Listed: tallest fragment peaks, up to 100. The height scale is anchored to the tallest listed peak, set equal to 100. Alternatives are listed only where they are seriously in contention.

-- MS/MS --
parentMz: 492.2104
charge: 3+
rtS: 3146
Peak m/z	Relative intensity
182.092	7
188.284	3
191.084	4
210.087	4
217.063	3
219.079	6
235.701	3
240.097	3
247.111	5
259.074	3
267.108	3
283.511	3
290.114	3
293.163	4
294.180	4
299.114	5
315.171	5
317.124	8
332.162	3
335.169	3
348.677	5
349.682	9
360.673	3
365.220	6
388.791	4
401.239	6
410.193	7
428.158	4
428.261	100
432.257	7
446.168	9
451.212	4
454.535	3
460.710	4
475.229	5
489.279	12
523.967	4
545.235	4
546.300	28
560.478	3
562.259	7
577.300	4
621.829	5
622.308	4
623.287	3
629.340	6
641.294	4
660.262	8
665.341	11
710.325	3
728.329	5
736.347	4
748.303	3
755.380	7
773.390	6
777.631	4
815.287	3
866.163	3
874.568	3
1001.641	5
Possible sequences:
1. YH(+15.99)EVDSSEM(+15.99)AFK: 0.75
Observed mass: 1473.609 Da
Peaks accounted for:
* 446.17 = b3
* 317.12 = b2
* 660.26 = b5
* 365.22 = y3
* 299.11 = b2-H2O
* 728.33 = y6
* 641.29 = y5
* 294.18 = y2
* 577.30 = y5-CH4SO
* 545.24 = b4
* 428.16 = b3-H2O
* 623.29 = y5-H2O

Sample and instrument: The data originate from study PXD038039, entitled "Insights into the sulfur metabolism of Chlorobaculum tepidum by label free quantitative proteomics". Species: Chlorobaculum tepidum TLS. Experimental condition: material: whole cell lysate; time: 40 hours post incubation. enzyme=trypsin. Peptides were fragmented with HCD.